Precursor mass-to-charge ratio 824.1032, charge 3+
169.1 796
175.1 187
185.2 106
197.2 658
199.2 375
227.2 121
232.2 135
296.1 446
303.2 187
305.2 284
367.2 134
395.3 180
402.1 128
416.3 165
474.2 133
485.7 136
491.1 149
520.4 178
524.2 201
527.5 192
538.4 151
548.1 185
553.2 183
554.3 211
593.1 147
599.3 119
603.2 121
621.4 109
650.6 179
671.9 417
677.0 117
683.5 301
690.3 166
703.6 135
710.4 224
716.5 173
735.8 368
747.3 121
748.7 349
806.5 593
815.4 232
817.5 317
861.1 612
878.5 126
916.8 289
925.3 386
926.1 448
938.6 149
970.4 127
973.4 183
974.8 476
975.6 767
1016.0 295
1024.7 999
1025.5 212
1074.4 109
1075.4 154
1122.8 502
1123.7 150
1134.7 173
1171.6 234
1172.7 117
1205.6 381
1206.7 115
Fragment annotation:
- y20 2+, 1024.7
- y17 2+, 861.1
- y22 2+, 1122.8
- y19 2+, 974.8
- a3, 296.1
- y13 2+, 671.9
- y18 2+, 925.3
- y12, 1205.6
- a2, 199.2
- y15 2+, 735.8
- y22 3+, 748.7
- y16 2+, 817.5
- y20 3+, 683.5
- y1, 175.1
- y3, 303.2
- y5, 553.2
- a4, 395.3
- y19 3+, 650.6
- y11, 1134.7
- y6, 690.3
- y4, 416.3
- y15 3+, 491.1
- y2, 232.2
- y8, 878.5
- b2, 227.2
- b22 3+, 747.3
- y12 M+1, 1206.7
- b6, 621.4
- y21 2+, 1074.4
Matches: {"ILPVVVESYGAHANAASTHHIAGR": "99%"}
Formula: C109H172N34O32; Mass error: +0.0 ppm; Matched intensity: 50%; Bonds covered: 18 of 23; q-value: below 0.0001; Protein's organism: Mycolicibacterium smegmatis; Measured neutral mass: 2469.288 Da; Residues whose order the peaks leave open: G10-A11, N14-A16, S17-T18

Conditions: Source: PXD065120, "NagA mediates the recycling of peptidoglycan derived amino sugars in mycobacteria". Taxonomy: Mycolicibacterium smegmatis. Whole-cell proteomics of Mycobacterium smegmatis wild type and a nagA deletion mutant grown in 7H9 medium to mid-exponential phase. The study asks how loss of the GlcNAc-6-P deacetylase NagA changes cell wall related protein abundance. The sample: material: whole cells; medium: Middlebrook 7H9; time: mid-exponential phase (OD600 0.8); genotype: nagA deletion mutant. Protease used: trypsin. MS/MS acquired on Orbitrap Fusion. Expect fragment mass errors of up to 0.5 m/z.